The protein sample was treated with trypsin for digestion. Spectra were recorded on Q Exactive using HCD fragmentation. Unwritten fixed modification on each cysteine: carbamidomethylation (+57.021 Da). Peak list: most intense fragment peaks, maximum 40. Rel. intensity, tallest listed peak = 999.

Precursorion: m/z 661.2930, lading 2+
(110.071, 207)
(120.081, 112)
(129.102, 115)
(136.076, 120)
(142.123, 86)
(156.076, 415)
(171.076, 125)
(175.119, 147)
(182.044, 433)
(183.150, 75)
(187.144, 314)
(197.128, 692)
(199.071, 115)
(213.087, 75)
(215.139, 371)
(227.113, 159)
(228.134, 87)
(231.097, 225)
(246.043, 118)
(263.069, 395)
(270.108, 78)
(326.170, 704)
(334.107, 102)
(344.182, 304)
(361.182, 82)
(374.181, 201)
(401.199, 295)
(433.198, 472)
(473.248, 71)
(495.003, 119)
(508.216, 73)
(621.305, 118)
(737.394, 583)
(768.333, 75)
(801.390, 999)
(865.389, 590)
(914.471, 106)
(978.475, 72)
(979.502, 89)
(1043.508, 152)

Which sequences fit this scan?
DM[+15.9949]ATGEVEVFAH
Posterior probability: 99%

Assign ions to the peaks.
110.071 imm. H, 120.081 imm. F, 156.076 y1, 199.071 b2-CH4SO, 227.113 y2, 263.069 b2, 270.108 b3-CH4SO, 334.107 b3, 374.181 y3, 473.248 y4